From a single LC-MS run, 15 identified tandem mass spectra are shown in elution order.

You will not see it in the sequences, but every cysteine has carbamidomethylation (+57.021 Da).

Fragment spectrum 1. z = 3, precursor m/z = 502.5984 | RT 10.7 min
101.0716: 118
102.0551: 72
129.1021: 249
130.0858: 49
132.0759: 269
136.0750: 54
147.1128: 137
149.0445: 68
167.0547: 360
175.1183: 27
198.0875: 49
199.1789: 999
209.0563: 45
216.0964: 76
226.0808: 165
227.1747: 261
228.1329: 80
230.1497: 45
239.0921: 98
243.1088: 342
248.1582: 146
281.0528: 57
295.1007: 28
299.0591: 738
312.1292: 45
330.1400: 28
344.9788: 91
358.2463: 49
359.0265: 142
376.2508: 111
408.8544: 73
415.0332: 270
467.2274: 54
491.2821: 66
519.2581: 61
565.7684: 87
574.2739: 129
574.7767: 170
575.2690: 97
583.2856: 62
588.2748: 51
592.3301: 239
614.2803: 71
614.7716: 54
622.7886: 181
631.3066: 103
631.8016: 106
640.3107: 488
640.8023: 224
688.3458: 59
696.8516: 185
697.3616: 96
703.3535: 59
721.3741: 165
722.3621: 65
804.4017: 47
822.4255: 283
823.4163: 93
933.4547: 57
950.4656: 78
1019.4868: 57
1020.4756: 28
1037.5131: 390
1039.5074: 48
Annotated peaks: y1 at 147.11; y2 at 248.16; y3 at 376.25; y4 at 491.28; y5 at 592.33; y6 at 721.37; y7 at 822.43; y8 at 950.47; y9 at 1037.51; y9++ at 519.26; y10++ at 583.29; y11++ at 640.31; y12++ at 696.85; b2 at 227.17; y1-H2O at 129.10; y1-NH3 at 130.09; y2-H2O at 230.15; y3-H2O at 358.25; y6-H2O at 703.35; y7-H2O at 804.40; y8-NH3 at 933.45; y8-NH3++ at 467.23; y9-H2O at 1019.49; y9-NH3 at 1020.48; y10-H2O++ at 574.27; y10-NH3++ at 574.78; y11-H2O++ at 631.31; y11-NH3++ at 631.80; y12-NH3++ at 688.35; a2 at 199.18; int(QS-H2O) at 198.09; int(QS) at 216.10; int(LN) at 228.13; int(NQ) at 243.11; int(NQS-H2O) at 312.13; int(NQS) at 330.14; immonium Q at 101.07; immonium E at 102.06
Best candidate: LLNQSQTETDKTK [99%]
Matched intensity: 62% | Organism: Bacillus subtilis

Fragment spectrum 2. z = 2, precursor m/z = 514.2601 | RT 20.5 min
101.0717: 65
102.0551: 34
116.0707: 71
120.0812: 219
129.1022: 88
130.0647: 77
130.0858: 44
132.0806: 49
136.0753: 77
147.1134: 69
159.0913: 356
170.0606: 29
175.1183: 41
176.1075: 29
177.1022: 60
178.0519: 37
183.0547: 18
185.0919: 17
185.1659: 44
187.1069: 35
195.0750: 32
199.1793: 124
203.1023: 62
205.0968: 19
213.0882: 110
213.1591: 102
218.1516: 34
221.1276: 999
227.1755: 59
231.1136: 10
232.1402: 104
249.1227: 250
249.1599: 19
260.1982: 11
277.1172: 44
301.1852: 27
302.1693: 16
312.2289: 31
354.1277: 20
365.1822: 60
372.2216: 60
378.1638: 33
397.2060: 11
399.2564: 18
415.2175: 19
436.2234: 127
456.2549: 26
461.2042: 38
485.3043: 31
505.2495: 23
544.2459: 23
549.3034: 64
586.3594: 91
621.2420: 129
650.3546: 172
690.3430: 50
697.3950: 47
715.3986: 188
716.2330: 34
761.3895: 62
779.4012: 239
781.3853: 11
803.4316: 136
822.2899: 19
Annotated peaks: y1 at 147.11; y2 at 218.15; y3 at 365.18; y4 at 436.22; y5 at 549.30; y6 at 650.35; y7 at 779.40; b2 at 249.12; b3 at 378.16; y1-H2O at 129.10; y1-NH3 at 130.09; y3-CH4SO at 301.19; y4-CH4SO at 372.22; y6-CH4SO at 586.36; y7-CH4SO at 715.40; y7-H2O at 761.39; b2-H2O at 231.11; b4-H2O at 461.20; a2 at 221.13; p-H2O++ at 505.25; int(FE) at 277.12; int(ETIA) at 415.22; immonium E at 102.06; immonium F at 120.08
Best candidate: TFETIAM(+15.99)AK [99%]
Matched intensity: 57% | Organism: Bacillus subtilis

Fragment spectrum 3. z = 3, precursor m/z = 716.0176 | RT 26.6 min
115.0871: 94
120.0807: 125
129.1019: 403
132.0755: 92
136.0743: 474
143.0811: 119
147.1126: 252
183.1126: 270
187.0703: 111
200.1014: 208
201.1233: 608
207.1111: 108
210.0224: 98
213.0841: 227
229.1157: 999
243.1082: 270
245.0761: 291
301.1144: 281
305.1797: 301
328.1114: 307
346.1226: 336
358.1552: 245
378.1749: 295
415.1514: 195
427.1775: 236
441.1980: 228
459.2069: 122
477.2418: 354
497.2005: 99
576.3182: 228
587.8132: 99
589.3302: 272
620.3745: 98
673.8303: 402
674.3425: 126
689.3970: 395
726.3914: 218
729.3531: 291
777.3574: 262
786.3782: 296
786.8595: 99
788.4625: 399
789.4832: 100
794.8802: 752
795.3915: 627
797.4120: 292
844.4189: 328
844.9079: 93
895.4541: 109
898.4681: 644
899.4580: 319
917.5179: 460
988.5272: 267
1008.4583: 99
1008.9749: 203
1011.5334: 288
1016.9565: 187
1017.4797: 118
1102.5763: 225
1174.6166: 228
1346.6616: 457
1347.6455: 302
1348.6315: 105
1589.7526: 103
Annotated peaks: y1 at 147.11; y3 at 305.18; y6 at 589.33; y7 at 726.39; y8 at 797.41; y9 at 898.47; y10 at 1011.53; y11 at 1174.62; y11++ at 587.81; y13 at 1346.66; y13++ at 673.83; y15++ at 794.88; y16++ at 844.42; y19++ at 1016.96; b2 at 229.12; b3 at 358.16; b4 at 459.21; y1-H2O at 129.10; y14-NH3++ at 729.35; y15-NH3++ at 786.38; y19-NH3++ at 1008.46; b4-H2O at 441.20; a2 at 201.12; int(NQ) at 243.11; int(DE) at 245.08; int(QGD) at 301.11; int(DET-H2O) at 328.11; int(DET) at 346.12; int(NQGD) at 415.15; immonium Y at 136.07
Best candidate: IDETVNQGDYLTAHNGIGTK [99%]
Matched intensity: 59% | Organism: Bacillus subtilis

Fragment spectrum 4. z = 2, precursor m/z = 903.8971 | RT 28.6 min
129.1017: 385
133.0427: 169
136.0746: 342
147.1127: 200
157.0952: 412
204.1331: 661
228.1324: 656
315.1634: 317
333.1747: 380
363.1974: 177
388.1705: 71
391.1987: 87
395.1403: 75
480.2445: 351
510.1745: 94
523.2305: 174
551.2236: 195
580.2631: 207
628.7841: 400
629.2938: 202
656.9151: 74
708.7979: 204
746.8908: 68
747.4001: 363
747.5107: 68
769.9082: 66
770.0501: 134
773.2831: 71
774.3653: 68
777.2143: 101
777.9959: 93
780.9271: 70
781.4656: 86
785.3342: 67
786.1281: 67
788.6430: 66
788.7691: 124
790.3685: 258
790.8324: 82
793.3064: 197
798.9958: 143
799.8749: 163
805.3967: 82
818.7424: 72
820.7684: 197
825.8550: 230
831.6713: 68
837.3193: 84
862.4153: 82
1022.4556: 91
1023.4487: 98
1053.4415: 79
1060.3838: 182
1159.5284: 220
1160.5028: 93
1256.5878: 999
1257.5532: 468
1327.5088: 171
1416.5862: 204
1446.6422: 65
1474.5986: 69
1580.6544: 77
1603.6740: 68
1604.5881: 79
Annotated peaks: y1 at 147.11; y2 at 204.13; y3 at 333.17; y4 at 480.24; y7 at 747.40; y8 at 862.42; y9 at 1022.46; y10 at 1159.53; y10++ at 580.26; y11 at 1256.59; y11++ at 628.78; y12 at 1416.59; y12++ at 708.80; y14++ at 825.86; b2 at 157.10; b3 at 228.13; b4 at 391.20; b5 at 551.22; b7 at 785.33; b9 at 1060.38; b13 at 1474.60; b14 at 1603.67; y3-H2O at 315.16; a2 at 129.10; a4 at 363.20; a5 at 523.23; int(PHCD) at 510.17; immonium C(cam) at 133.04; immonium Y at 136.07
Best candidate: GVAYCPHCDGPLFEGK [99%]
Matched intensity: 67% | Organism: Bacillus subtilis

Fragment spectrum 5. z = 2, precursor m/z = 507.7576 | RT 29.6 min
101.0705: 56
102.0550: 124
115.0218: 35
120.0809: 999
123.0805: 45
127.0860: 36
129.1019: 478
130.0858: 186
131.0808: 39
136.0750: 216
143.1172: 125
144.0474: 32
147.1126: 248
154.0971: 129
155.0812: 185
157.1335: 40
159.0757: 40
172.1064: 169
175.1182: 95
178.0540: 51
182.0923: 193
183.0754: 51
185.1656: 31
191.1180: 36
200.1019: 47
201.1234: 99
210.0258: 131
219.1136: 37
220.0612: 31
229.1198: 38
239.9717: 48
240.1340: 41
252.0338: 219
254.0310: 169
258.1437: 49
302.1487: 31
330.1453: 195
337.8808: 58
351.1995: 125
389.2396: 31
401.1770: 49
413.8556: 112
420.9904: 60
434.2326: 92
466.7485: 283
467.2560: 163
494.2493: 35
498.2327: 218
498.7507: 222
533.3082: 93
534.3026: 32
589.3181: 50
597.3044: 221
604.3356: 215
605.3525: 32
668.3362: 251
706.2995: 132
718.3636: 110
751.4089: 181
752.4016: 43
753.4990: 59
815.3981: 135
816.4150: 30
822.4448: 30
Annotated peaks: y1 at 147.11; y3 at 351.20; y4 at 498.23; y5 at 597.30; y6 at 668.34; y7 at 815.40; b2 at 200.10; y1-H2O at 129.10; y1-NH3 at 130.09; y4-CH4SO at 434.23; y6-CH4SO at 604.34; y7-CH4SO at 751.41; y8-CH4SO at 822.44; b2-H2O at 182.09; b2-NH3 at 183.08; b3-NH3 at 330.15; b4-NH3 at 401.18; a1 at 101.07; a2 at 172.11; p-H2O++ at 498.75; immonium F at 120.08
Best candidate: QAFAVM(+15.99)GFK [99%]
Matched intensity: 56% | Organism: Bacillus subtilis

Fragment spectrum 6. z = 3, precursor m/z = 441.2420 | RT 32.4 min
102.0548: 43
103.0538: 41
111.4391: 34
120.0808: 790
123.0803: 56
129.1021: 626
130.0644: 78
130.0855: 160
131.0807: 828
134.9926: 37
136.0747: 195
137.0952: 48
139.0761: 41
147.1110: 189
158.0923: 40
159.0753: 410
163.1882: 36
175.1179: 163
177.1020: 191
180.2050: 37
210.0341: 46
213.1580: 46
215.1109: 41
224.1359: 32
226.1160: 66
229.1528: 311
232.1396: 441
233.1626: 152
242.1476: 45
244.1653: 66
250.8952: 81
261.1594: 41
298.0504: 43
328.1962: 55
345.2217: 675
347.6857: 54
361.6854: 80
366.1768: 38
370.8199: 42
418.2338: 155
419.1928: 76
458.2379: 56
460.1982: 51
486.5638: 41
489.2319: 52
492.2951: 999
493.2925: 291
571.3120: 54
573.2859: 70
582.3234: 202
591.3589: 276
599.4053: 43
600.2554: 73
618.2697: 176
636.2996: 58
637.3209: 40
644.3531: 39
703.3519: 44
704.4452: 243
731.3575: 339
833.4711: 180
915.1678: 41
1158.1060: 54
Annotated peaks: y1 at 175.12; y2 at 232.14; y3 at 345.22; y4 at 492.30; y5 at 591.36; y6 at 704.45; y10++ at 582.32; b2 at 159.08; b5 at 489.23; b6 at 618.27; b7 at 731.36; b7++ at 366.18; y1-NH3 at 158.09; y2-NH3 at 215.11; y3-NH3 at 328.20; b6-H2O at 600.26; a2 at 131.08; int(LV) at 213.16; int(FL-CO) at 233.16; int(FL) at 261.16; immonium E at 102.05; immonium F at 120.08
Best candidate: SASDKELVFLGR [99%]
Matched intensity: 61% | Organism: Bacillus subtilis

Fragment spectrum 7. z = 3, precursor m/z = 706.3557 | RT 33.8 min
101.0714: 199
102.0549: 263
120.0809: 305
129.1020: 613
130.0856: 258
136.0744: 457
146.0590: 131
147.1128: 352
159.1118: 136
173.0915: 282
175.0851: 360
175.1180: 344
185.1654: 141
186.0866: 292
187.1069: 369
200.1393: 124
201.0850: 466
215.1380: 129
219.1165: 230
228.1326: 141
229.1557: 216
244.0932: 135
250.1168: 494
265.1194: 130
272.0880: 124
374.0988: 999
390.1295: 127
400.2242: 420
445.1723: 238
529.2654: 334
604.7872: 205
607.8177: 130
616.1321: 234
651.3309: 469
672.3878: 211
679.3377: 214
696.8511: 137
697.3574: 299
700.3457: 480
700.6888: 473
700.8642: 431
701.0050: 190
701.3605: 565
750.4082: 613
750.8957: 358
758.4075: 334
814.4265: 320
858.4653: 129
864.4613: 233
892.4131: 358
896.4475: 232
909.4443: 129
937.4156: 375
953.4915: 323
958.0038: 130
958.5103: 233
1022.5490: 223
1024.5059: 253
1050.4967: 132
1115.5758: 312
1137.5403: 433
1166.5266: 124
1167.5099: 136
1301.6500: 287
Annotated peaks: y1 at 175.12; y3 at 400.22; y4 at 529.27; y6 at 758.41; y9 at 1115.58; y10++ at 607.82; y11 at 1301.65; y11++ at 651.33; y12++ at 700.86; y13++ at 750.41; y14++ at 814.43; b2 at 244.09; b3-NH3 at 374.10; a1 at 101.07; p-H2O+++ at 700.35; p-NH3+++ at 700.69; immonium E at 102.05; y12++ iso1 at 701.36
Best candidate: QDM(+15.99)VQVVSVDELTKEPQR [99%]
Matched intensity: 38% | Organism: Bacillus subtilis

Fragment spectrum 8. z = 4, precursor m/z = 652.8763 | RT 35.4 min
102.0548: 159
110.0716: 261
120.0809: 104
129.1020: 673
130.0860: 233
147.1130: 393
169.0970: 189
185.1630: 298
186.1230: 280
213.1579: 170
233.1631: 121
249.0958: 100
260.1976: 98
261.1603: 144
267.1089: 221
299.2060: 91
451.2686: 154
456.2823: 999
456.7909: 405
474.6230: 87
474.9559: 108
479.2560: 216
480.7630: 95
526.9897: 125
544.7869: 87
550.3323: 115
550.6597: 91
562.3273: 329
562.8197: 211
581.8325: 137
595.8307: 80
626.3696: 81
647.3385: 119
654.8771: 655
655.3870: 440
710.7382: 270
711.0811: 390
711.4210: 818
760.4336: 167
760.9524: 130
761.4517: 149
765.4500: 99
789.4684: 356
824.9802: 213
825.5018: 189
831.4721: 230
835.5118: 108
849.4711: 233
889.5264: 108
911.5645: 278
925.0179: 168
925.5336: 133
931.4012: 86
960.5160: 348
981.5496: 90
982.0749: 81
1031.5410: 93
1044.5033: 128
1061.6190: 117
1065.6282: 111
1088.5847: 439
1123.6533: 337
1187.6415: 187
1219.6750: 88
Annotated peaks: y1 at 147.11; y2 at 260.20; y8 at 911.56; y8++ at 456.28; y10 at 1123.65; y10++ at 562.33; y11++ at 626.37; y12++ at 654.88; y13++ at 711.42; y13+++ at 474.62; y14++ at 760.95; y15++ at 789.47; y16++ at 824.98; y16+++ at 550.33; y17++ at 889.53; y18++ at 925.02; y21++ at 1065.63; y21+++ at 710.74; b2 at 213.16; b4 at 479.26; b6 at 647.34; b7 at 760.43; b8 at 831.47; b9 at 960.52; b9++ at 480.76; b10 at 1031.54; b11 at 1088.58; b11++ at 544.79; b12 at 1187.64; b17++ at 849.47; y1-H2O at 129.10; y1-NH3 at 130.09; a2 at 185.16; a4 at 451.27; int(PA) at 169.10; int(GK) at 186.12; int(EH-H2O) at 249.10; int(EH) at 267.11; int(IGK) at 299.21; immonium E at 102.05; immonium H at 110.07; y13+++ iso1 at 474.96; y14++ iso1 at 761.45
Best candidate: LVEHPAIAEAGVIGKPDPVRGEIIK [99%]
Matched intensity: 76% | Organism: Bacillus subtilis

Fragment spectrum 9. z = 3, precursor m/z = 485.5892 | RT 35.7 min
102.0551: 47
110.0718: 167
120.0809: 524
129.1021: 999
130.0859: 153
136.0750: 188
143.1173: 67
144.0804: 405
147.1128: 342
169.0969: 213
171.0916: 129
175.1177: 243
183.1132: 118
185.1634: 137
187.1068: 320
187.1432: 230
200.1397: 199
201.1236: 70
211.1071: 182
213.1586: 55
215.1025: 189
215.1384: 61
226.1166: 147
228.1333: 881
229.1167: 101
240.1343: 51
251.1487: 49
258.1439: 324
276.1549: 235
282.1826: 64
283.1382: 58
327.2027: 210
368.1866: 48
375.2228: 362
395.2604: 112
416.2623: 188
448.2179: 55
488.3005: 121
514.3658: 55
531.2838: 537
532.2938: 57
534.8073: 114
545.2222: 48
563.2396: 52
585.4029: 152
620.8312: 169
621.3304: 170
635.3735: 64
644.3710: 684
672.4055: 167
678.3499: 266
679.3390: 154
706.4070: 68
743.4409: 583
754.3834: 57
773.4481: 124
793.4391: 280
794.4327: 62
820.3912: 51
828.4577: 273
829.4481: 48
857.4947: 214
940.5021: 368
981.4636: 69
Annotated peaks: y1 at 147.11; y2 at 276.15; y3 at 375.22; y4 at 488.30; y5 at 635.37; y6 at 706.41; y7 at 793.44; y8 at 940.50; y9++ at 534.81; y11++ at 620.83; y12++ at 678.35; b2 at 215.10; b8 at 820.39; y1-H2O at 129.10; y1-NH3 at 130.09; y2-H2O at 258.14; a2 at 187.11; int(GDKF) at 448.22; immonium E at 102.06; immonium F at 120.08; y11++ iso1 at 621.33
Best candidate: VDGDKFSAFIVEK [99%]
Matched intensity: 40% | Organism: Bacillus subtilis
Apparently also in the isolation window: LNVLDLQR, charge 2, m/z 485.79; its peaks: y1 at 175.12; b2 at 228.13; b3 at 327.20; y3 at 416.26; y4 at 531.28; y5 at 644.37; y6 at 743.44

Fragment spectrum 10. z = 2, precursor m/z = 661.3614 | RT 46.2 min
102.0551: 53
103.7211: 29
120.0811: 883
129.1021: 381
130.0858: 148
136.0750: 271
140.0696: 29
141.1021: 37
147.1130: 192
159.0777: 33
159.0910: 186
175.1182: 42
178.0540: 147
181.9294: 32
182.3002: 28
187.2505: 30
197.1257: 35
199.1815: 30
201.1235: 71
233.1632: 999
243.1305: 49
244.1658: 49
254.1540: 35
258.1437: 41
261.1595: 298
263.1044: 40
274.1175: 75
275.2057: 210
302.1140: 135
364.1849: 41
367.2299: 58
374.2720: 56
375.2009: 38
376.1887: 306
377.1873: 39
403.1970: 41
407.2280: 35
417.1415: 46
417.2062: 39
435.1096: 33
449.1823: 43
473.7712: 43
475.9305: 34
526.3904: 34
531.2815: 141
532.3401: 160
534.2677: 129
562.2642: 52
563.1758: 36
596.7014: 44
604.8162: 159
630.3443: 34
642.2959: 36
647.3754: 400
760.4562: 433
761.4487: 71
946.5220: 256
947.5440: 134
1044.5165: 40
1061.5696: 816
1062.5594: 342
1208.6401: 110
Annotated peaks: y1 at 147.11; y2 at 275.21; y3 at 374.27; y5 at 532.34; y6 at 647.38; y7 at 760.46; y8 at 946.52; y8++ at 473.77; y9 at 1061.57; y9++ at 531.28; y10 at 1208.64; y10++ at 604.82; b2 at 261.16; b3 at 376.19; b4 at 562.26; y1-H2O at 129.10; y1-NH3 at 130.09; y6-NH3 at 630.34; y9-NH3 at 1044.52; a2 at 233.16; a4 at 534.27; int(SA) at 159.08; int(SAV) at 258.14; int(FD) at 263.10; int(DW-CO) at 274.12; int(DW) at 302.11; int(FDW) at 449.18; immonium F at 120.08; immonium W at 159.09
Best candidate: LFDWIDSAVKK [99%]
Matched intensity: 77% | Organism: Bacillus subtilis

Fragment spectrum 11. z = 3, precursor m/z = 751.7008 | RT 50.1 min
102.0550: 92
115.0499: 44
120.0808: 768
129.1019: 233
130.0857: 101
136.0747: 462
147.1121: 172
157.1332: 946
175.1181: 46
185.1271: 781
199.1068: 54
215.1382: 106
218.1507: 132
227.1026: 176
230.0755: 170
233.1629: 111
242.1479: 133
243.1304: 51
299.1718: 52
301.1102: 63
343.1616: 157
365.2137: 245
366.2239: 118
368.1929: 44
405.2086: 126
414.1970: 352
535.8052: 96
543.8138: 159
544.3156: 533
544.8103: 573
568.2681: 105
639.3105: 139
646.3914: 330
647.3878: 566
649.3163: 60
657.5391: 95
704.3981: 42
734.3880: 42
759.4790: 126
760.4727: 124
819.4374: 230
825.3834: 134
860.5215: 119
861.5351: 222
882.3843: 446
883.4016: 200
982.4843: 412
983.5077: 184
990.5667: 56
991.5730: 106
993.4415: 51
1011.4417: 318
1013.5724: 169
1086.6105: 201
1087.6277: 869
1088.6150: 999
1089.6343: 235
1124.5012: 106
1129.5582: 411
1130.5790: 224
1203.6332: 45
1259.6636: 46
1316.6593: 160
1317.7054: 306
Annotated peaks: y1 at 147.11; y4 at 405.21; y5 at 568.27; y6 at 639.31; y8 at 825.38; y9 at 882.38; y10 at 1011.44; y11 at 1124.50; b7 at 649.32; b9 at 819.44; b10 at 982.48; b11 at 1129.56; y1-H2O at 129.10; y1-NH3 at 130.09; y10-H2O at 993.44; b3-H2O++ at 120.08; b5-NH3 at 414.20; immonium E at 102.06; immonium Y at 136.07
Best candidate: KGASSAFLGYFIEGGEAYNSGK [90%]
Matched intensity: 32% | Organism: Bacillus subtilis
Apparently also in the isolation window: ALGGDPETLPAIFAK, charge 2, m/z 750.41; its peaks: b2 at 185.13; y2 at 218.15; b3 at 242.15; b4 at 299.17; y3 at 365.21; y6 at 646.39; y8 at 860.52; y10 at 1086.61

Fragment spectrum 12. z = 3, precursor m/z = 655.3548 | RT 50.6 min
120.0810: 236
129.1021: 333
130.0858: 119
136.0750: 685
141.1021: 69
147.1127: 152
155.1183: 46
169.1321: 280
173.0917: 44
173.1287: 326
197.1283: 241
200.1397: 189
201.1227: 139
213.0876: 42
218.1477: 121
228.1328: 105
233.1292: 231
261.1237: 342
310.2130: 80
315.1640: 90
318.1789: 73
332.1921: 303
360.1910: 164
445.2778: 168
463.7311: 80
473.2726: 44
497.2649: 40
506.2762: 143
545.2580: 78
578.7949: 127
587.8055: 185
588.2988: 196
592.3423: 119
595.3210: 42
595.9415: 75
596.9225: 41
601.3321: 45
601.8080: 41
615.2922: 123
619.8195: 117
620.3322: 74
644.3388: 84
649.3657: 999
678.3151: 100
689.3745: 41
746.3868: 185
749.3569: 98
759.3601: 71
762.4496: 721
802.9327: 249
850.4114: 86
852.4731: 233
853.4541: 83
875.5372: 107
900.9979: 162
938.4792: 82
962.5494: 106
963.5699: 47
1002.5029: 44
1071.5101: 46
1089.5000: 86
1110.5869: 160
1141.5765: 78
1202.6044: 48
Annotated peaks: y1 at 147.11; y2 at 218.15; y3 at 332.19; y4 at 445.28; y5 at 592.34; y6 at 649.37; y7 at 762.45; y8 at 875.54; y9 at 962.55; y13++ at 689.37; y14++ at 746.39; y15++ at 802.93; y16++ at 852.47; y17++ at 901.00; b2 at 261.12; b3 at 360.19; b4 at 473.27; b6 at 644.34; b7 at 759.36; b9 at 1002.50; b10 at 1089.50; b10++ at 545.26; b11 at 1202.60; b11++ at 601.81; y1-H2O at 129.10; y1-NH3 at 130.09; y2-H2O at 200.14; y2-NH3 at 201.12; y3-NH3 at 315.16; b10-H2O at 1071.51; a2 at 233.13; int(PV-CO) at 169.13; int(PV) at 197.13; int(LN) at 228.13; int(PVL) at 310.21; int(IGF) at 318.18; immonium F at 120.08; immonium Y at 136.08
Best candidate: YPVLNGDKDSIIGFINAK [99%]
Matched intensity: 75% | Organism: Bacillus subtilis

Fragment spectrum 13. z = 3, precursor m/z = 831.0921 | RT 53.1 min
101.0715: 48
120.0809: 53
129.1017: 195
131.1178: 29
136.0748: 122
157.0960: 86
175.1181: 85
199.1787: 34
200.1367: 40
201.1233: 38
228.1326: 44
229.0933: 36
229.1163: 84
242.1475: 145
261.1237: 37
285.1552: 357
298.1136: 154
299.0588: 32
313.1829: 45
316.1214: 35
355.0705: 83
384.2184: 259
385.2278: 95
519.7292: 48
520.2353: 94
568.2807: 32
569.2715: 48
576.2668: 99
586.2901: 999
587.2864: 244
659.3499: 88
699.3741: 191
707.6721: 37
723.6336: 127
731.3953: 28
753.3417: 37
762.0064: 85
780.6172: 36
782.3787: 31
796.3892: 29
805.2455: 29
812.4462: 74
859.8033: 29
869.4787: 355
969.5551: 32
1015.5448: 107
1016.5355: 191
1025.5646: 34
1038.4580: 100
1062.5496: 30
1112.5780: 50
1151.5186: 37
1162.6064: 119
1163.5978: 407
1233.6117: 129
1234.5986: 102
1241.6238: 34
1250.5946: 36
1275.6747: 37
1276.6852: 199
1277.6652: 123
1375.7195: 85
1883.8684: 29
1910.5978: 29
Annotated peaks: y7 at 586.29; y8 at 699.37; y9 at 812.45; y10 at 869.48; y12 at 1025.56; y13 at 1112.58; y14 at 1241.62; b2 at 242.15; b3 at 313.18; b4 at 384.22; b10 at 1038.46; b11 at 1151.52; b12 at 1250.59; y1-H2O at 129.10; y7-NH3 at 569.27; immonium Q at 101.07; immonium Y at 136.07
Best candidate: IQAASEAYM(+15.99)GLVESGVGLIPGGGGNK [90%]
Matched intensity: 41% | Organism: Bacillus subtilis

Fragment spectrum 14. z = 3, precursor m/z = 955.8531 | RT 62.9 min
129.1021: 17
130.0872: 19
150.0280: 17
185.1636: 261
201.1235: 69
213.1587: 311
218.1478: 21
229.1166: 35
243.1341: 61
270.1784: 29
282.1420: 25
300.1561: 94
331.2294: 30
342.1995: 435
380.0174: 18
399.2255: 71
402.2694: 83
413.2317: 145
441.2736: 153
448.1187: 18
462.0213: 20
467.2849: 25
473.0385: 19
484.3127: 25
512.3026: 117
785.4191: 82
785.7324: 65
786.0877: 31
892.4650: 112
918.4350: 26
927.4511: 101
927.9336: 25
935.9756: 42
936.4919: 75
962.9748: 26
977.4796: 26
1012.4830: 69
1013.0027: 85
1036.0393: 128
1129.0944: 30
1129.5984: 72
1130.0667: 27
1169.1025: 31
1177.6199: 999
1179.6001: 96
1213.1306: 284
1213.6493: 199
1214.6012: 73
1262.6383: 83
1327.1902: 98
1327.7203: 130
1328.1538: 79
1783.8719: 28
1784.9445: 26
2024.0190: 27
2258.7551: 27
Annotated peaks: y2 at 218.15; y3 at 331.23; y4 at 402.27; y16++ at 892.47; y17++ at 935.98; y19++ at 1036.04; y21++ at 1129.09; y22++ at 1177.62; y23++ at 1213.13; y25++ at 1327.19; b2 at 213.16; b3 at 342.20; b4 at 441.27; b5 at 512.30; y1-H2O at 129.10; y1-NH3 at 130.09; y2-NH3 at 201.12; y5-NH3 at 484.31; y22-NH3++ at 1169.10; a2 at 185.16; int(EV) at 229.12; int(IE) at 243.13; y21++ iso1 at 1129.60
Best candidate: VIEVAPSVSLSPELRDQICEAAVALAK [90%]
Matched intensity: 64% | Organism: Bacillus subtilis

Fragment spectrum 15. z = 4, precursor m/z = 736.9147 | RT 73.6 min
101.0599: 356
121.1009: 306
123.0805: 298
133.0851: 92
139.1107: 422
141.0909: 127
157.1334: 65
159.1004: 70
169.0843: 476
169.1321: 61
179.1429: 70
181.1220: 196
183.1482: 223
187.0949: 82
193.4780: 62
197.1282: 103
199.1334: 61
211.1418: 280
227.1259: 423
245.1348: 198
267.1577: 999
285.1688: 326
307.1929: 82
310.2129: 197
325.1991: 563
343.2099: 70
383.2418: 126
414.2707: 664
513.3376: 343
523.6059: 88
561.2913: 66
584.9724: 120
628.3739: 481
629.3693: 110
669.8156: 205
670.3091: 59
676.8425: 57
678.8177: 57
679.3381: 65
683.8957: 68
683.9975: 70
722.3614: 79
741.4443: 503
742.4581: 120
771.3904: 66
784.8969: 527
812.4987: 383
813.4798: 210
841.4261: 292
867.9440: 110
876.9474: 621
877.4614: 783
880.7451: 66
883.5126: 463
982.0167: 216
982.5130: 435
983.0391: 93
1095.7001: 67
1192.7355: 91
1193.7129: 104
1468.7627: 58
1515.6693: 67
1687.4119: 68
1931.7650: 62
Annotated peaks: y4 at 414.27; y5 at 513.34; y6 at 628.37; y7 at 741.44; y8 at 812.50; y9 at 883.51; y12 at 1192.74; b14++ at 678.82; b16++ at 784.90; b16+++ at 523.61; b17++ at 841.43; b17+++ at 561.29; b18++ at 876.95; b18+++ at 584.97; b20++ at 982.02; b14-H2O++ at 669.82; b14-NH3++ at 670.31; b18-H2O++ at 867.94; int(PLV) at 310.21; b20++ iso1 at 982.51
Best candidate: VDKHSTGGVGDTTTLVLAPLVAALDVPVAK [90%]
Matched intensity: 41% | Organism: Bacillus subtilis

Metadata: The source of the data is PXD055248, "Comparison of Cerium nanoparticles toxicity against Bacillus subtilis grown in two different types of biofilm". Source species: Bacillus subtilis. Conditions of this sample: strain: NCIB3610. The protein sample was treated with trypsin for digestion. Measured on Q Exactive.